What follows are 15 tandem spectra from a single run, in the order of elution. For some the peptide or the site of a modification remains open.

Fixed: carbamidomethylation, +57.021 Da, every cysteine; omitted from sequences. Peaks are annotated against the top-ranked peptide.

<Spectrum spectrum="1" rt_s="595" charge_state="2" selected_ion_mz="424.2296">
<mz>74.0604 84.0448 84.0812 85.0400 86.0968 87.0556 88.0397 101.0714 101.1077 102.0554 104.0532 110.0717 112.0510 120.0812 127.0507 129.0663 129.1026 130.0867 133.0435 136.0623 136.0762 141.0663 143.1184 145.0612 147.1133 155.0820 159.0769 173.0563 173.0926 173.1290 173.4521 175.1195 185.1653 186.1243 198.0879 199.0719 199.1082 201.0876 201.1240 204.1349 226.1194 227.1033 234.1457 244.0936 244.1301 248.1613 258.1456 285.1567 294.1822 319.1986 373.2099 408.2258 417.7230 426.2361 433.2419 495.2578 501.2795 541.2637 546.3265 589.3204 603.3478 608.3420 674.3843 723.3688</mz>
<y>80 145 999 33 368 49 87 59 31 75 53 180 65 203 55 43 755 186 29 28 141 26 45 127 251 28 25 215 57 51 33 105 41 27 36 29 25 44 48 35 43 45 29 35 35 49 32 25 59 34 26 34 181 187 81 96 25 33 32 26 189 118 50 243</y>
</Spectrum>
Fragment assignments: K-NH3 immonium = 84.0812, y1-H2O = 129.1026, L/I immonium = 86.0968, y1 = 147.1133, y1-NH3 = 130.0867, E-H2O immonium = 84.0448, y4 = 433.2419, T immonium = 74.0604, a1 = 102.0554, a2 = 173.0926, N immonium = 87.0556, y2-NH3 = 201.1240, b2 = 201.0876, y3 = 319.1986, y5 = 546.3265, K immonium = 101.1077
Assignment: EATINTAK - more likely than not

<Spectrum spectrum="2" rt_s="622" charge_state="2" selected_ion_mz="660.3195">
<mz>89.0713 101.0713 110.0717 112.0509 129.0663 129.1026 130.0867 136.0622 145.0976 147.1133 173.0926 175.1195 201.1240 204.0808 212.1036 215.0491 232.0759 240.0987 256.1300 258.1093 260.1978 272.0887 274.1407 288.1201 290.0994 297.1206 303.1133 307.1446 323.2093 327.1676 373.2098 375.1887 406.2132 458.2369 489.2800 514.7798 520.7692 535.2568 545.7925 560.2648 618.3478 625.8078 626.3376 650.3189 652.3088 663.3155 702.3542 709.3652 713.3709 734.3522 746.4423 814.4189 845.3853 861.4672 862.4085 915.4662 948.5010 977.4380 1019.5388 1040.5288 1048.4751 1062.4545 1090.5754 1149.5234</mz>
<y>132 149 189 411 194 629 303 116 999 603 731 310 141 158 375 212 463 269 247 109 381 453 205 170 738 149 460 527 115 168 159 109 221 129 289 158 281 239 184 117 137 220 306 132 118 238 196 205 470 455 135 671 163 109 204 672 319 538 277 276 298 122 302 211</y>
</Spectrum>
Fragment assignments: no assignments
Assignment: no reliable match

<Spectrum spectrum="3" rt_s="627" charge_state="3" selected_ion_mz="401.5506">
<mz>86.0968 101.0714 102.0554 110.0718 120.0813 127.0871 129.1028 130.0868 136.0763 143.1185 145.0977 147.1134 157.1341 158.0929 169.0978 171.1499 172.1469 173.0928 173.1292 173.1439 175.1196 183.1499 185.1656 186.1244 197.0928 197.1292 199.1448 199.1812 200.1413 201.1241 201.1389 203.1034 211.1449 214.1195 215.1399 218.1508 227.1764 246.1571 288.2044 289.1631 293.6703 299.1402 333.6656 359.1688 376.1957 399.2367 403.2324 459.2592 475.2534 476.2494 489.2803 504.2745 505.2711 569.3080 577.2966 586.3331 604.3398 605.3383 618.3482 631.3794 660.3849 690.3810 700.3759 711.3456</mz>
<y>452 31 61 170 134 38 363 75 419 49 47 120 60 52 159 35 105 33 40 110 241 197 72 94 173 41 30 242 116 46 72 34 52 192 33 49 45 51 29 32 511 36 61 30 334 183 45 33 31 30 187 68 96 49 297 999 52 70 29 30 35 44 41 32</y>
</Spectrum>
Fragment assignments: y1-H2O = 129.1028, y1 = 147.1134, b2 = 200.1413, a2 = 172.1469, y1-NH3 = 130.0868, E immonium = 102.0554, y2 = 218.1508, y3 2+ = 145.0977, y2-NH3 = 201.1241, b3-H2O 2+ = 127.0871, y5 = 475.2534
Assignment: KAASAEVAADAAK - about even or TISPRSGEEVK - less likely

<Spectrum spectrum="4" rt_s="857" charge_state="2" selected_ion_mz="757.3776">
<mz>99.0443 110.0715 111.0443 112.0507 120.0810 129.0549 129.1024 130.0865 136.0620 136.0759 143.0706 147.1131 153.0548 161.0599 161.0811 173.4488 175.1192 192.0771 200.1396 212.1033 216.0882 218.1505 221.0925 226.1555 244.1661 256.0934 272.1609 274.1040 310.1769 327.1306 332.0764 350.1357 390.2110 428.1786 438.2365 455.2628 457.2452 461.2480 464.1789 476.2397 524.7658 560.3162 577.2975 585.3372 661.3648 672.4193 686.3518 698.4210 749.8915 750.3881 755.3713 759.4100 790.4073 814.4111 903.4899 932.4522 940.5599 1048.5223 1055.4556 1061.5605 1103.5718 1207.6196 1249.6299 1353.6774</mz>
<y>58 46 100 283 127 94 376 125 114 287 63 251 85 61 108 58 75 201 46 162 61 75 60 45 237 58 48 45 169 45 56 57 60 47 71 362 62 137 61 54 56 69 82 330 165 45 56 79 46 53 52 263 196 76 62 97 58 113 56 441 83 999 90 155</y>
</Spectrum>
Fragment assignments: no assignments
Assignment: unidentified

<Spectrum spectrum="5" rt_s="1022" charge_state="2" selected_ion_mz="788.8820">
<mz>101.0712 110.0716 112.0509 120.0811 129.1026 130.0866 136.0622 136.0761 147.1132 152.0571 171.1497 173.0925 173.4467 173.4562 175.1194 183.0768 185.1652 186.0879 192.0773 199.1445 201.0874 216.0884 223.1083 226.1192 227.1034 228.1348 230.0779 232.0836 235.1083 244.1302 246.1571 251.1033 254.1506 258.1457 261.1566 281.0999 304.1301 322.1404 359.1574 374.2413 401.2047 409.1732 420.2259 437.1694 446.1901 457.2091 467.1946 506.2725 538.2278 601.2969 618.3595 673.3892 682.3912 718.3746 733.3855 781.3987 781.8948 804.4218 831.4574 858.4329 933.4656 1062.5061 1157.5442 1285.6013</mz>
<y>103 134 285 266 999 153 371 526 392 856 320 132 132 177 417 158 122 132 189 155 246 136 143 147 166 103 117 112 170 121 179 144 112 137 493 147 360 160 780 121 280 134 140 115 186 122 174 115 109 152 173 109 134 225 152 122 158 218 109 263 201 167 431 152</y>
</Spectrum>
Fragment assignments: Y immonium = 136.0761, y11 = 1157.5442, y1 = 175.1194, y7 2+ = 401.2047, y8 = 858.4329, y2 = 246.1571, y5 = 601.2969, y13 = 1285.6013, b4 = 420.2259
Assignment: KYGAPSDGSLPEEAR - highly likely
Mods: none

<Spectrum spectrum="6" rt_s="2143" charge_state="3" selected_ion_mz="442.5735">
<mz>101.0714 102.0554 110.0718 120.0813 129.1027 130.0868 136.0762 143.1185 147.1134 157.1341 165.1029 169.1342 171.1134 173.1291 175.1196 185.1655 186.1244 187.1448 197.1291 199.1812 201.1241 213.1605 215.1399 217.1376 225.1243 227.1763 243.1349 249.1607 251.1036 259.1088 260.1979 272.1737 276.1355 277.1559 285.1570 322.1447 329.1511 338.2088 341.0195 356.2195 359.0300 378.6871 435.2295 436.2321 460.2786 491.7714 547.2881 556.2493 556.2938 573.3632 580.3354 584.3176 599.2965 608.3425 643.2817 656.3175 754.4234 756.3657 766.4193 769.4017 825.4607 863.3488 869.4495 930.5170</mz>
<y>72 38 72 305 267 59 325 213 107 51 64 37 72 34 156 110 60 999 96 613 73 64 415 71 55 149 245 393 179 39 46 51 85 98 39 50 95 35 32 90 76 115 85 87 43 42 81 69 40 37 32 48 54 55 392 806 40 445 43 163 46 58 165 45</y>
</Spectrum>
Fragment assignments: no assignments
Assignment: none found

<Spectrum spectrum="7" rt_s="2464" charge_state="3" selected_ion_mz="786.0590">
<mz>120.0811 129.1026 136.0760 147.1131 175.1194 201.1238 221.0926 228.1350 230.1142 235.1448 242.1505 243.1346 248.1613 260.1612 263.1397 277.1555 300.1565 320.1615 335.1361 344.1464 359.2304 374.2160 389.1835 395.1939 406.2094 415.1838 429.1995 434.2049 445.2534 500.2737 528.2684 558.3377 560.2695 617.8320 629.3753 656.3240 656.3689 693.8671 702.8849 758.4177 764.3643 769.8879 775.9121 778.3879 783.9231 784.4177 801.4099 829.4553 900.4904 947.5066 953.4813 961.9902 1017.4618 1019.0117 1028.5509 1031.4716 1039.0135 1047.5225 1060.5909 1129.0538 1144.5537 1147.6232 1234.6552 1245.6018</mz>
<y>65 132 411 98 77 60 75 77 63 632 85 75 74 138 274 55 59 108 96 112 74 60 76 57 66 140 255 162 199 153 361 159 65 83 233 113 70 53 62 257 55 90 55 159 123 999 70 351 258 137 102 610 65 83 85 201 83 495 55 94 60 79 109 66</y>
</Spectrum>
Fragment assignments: no assignments
Assignment: unassigned

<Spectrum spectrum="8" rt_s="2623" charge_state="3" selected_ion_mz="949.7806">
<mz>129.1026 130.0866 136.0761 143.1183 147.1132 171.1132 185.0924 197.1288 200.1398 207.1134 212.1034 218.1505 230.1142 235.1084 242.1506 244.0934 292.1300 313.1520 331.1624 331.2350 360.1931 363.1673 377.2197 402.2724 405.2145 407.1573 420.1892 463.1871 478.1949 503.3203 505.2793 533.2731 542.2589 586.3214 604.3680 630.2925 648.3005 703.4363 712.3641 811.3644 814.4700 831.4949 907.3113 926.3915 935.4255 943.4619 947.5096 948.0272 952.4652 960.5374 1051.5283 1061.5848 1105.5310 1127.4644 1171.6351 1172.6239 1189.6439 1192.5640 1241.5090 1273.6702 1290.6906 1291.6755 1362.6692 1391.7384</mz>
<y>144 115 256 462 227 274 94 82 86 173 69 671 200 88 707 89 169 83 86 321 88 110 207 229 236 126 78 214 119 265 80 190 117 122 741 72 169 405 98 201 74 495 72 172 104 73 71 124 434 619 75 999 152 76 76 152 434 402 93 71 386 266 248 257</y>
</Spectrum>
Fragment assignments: no assignments
Assignment: no reliable match

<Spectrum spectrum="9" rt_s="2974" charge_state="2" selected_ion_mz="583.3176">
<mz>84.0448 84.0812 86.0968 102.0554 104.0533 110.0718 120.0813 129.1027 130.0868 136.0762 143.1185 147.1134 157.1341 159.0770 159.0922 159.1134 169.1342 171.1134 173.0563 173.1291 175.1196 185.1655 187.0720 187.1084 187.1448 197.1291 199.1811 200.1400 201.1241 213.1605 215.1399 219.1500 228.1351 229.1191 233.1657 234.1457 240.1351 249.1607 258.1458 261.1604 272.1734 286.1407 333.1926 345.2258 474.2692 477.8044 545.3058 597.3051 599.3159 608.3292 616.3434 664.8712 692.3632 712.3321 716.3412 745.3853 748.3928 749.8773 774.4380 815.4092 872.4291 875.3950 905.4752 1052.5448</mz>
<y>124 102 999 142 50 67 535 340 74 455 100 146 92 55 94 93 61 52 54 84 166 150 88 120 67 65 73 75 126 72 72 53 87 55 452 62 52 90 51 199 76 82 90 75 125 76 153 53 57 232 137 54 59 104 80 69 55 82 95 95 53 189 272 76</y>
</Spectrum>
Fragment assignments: L/I immonium = 86.0968, F immonium = 120.0813, a2 = 233.1657, y1-H2O = 129.1027, y8 = 905.4752, b2 = 261.1604, y1 = 147.1134, K-NH3 immonium = 84.0812, y7 = 774.4380, b7-H2O = 815.4092, y9 = 1052.5448, y1-NH3 = 130.0868, y2 = 234.1457, M immonium = 104.0533
Assignment: IFMDNVLVSK - highly likely
Mods: none
Likely also present: DVVRDMVGEEAAEAVR, 3+, precursor 582.62. Ions: y1 = 175.1196, y3 = 345.2258, y4 = 474.2692, y5 = 545.3058, y6 = 616.3434, b6 = 716.3412, y7 = 745.3853, b8 = 872.4291

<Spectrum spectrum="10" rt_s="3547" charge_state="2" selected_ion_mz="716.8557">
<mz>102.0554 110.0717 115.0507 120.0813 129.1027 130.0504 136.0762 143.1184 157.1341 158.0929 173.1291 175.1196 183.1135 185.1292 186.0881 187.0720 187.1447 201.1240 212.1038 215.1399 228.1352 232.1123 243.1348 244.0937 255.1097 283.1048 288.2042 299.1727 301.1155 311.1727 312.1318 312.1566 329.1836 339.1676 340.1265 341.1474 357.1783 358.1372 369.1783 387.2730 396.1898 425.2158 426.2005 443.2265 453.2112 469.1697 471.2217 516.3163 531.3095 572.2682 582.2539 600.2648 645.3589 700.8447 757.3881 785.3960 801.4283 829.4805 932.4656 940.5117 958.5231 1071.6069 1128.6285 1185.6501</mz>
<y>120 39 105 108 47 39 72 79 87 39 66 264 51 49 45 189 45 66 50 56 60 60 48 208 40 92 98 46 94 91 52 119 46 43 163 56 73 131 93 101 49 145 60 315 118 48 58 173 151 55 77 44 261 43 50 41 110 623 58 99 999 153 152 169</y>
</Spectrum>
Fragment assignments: no assignments
Assignment: not identified

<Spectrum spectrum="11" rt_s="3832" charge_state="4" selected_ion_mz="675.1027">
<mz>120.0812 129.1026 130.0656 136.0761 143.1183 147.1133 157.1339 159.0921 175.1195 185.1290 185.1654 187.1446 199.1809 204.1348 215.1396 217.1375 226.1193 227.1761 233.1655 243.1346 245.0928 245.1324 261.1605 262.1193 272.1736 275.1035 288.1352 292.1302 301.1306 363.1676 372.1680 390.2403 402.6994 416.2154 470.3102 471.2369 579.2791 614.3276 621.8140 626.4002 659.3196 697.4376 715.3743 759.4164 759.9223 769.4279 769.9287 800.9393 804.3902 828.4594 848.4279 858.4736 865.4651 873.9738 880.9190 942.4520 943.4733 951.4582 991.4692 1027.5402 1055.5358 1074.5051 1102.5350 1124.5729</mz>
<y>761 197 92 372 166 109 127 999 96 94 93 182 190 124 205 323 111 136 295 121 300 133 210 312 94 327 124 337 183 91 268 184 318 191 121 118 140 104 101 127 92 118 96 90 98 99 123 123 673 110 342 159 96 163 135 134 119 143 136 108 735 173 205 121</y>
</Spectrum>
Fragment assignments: F immonium = 120.0812, y7 = 804.3902, Y immonium = 136.0761, y7 2+ = 402.6994, y1-H2O = 129.1026, y4 = 416.2154, b15 2+ = 873.9738, y8 = 951.4582, y5 = 579.2791, y2 = 204.1348, b14-H2O 2+ = 800.9393, b7 = 828.4594, y1 = 147.1133, b5 = 614.3276, b13 2+ M+1 = 759.9223, b6 = 715.3743, b15-NH3 2+ = 865.4651, b13 2+ = 759.4164
Assignment: TRDQLTLDKIGYLTQFPQYPDGK - almost certain
Mods: none

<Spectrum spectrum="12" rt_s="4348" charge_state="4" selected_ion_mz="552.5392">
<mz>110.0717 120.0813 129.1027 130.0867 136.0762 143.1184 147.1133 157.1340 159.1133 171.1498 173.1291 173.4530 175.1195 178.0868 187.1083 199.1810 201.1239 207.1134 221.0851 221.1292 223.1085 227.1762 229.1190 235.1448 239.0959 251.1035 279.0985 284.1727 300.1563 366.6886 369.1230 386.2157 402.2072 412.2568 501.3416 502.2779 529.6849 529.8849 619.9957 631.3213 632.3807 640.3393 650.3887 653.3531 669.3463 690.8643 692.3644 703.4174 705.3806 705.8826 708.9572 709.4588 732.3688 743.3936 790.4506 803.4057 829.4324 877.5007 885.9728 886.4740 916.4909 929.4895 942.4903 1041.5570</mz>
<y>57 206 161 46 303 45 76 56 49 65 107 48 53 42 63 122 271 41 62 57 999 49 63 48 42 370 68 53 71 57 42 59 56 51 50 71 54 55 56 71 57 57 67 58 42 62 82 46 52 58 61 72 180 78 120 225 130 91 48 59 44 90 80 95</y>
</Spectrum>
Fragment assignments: no assignments
Assignment: none found

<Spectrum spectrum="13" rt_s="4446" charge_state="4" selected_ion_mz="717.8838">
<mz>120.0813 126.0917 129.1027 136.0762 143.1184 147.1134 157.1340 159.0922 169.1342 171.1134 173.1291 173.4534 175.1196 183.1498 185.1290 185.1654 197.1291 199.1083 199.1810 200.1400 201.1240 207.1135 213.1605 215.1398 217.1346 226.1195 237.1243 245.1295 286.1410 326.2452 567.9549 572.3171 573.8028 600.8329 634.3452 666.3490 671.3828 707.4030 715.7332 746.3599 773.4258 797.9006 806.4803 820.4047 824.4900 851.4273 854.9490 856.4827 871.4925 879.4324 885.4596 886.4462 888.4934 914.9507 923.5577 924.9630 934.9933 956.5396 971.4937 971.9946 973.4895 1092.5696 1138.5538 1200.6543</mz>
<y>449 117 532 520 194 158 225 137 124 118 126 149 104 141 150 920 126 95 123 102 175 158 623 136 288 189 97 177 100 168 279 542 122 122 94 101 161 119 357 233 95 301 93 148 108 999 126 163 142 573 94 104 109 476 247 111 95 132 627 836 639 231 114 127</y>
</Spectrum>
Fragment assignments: y15 2+ = 851.4273, y17 2+ = 973.4895, y5-H2O = 572.3171, y1-H2O = 129.1027, F immonium = 120.0813, y15 3+ = 567.9549, b9 = 923.5577, y13 2+ = 746.3599, y1 = 147.1134, W immonium = 159.0922, y16 2+ = 924.9630, b8 = 824.4900, internal VGE = 286.1410, b8-H2O = 806.4803
Assignment: LKPVGEISVPFPISDIDEARDVSAWK - about even

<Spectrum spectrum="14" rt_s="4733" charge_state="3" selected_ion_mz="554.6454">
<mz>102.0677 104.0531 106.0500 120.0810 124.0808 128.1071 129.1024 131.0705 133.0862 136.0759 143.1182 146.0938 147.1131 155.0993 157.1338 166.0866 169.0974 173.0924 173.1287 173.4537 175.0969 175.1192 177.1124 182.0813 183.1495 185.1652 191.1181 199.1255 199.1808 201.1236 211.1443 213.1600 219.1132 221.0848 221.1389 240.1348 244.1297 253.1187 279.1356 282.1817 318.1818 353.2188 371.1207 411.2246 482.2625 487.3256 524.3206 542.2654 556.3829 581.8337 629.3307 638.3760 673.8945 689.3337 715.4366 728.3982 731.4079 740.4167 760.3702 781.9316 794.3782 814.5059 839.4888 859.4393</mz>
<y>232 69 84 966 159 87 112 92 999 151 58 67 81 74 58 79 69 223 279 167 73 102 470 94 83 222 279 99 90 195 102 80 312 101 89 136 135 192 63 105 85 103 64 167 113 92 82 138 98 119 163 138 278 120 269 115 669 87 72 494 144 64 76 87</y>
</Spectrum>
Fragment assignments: F immonium = 120.0810, y12 2+ = 731.4079, y13 2+ = 781.9316, a2 = 173.1287, y11 2+ = 673.8945, b2 = 201.1236, y10 2+ = 638.3760, y9 2+ = 581.8337, b5-H2O = 482.2625, y1 = 175.1192, y8 2+ = 524.3206
Assignment: VTDALDEIFTLLRR - almost certain
Mods: none

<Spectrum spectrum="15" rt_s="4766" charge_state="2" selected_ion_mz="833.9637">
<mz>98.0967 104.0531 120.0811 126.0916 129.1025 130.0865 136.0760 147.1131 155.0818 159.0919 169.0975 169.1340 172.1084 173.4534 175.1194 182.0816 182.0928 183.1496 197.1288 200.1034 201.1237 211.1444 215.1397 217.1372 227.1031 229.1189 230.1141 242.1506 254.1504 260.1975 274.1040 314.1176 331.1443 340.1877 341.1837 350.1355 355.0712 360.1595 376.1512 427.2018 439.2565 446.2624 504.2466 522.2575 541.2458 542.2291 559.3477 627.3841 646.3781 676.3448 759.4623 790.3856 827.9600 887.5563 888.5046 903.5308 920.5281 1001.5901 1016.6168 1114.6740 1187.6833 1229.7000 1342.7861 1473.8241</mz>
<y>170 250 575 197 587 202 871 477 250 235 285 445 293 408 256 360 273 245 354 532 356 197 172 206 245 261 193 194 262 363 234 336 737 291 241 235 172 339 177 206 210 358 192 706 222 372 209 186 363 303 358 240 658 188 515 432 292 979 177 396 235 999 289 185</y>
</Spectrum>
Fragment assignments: Y immonium = 136.0760, F immonium = 120.0811, y7 = 903.5308, y1 = 175.1194, b5 = 504.2466, y5 = 627.3841, y8 = 1016.6168
Assignment: LGGFEFIYIPEIIR - highly likely
Mods: none

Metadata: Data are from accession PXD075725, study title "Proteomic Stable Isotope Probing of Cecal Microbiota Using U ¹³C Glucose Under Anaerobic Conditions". The sample: organism: mouse cecal microbiota; treatment: 100% U-13C glucose labelling; medium: deoxygenated M9 medium with 0.3 g/L sodium thioglycolate; setting: anaerobic incubation. The proteins had been digested by trypsin. Instrument used: Orbitrap Fusion Lumos. Fragmentation used: HCD.